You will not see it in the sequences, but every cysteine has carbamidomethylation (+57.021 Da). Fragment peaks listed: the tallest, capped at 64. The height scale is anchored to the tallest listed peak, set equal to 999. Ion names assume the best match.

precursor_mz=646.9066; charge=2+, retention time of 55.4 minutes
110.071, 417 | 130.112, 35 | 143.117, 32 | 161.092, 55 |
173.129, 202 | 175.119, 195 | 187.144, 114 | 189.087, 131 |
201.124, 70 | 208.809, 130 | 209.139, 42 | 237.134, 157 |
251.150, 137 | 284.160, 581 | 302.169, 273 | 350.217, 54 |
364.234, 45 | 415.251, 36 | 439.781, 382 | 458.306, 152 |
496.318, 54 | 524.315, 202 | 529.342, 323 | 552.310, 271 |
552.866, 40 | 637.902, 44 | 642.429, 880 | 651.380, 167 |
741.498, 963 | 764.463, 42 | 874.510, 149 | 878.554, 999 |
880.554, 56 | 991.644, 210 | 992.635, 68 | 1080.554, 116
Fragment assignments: y1+ = 175.119; y4+ = 458.306; y5+ = 529.342; y6+ = 642.429; y7+ = 741.498; y8+ = 878.554; y8++ = 439.781; y9+ = 991.644; y9++ = 496.318; y10++ = 552.866; b2+ = 189.087; b3+ = 302.169; b4+ = 415.251; b5+ = 552.310; b6+ = 651.380; b7+ = 764.463; b3-H2O+ = 284.160; b9-H2O+ = 874.510; a2+ = 161.092; a5+ = 524.315; prec-H2O++ = 637.902; internal SL-CO = 173.129; internal SL = 201.124; internal HV-CO = 209.139; internal HV = 237.134; internal LH = 251.150; internal LHV = 350.217; internal LLH = 364.234; imm H = 110.071
Best match: TSLLHVLAGILR
Certainty: 0.99
Precursor error: +0.8 ppm | Share of listed intensity explained: 93% | Cleavages seen: 8 of 11 | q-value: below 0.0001 | From protein: Peptide ABC transporter ATPase (RAM_47540, A0A9R0P7S6) | Taxon: Amycolatopsis mediterranei | Residues the ladder does not order: T1-S2, G9-L11

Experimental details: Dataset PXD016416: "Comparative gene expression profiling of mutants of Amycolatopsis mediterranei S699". Biological source: Amycolatopsis mediterranei S699. Recorded for this sample: material: cells. Enzyme used for proteolysis: trypsin. Data acquired on Q Exactive.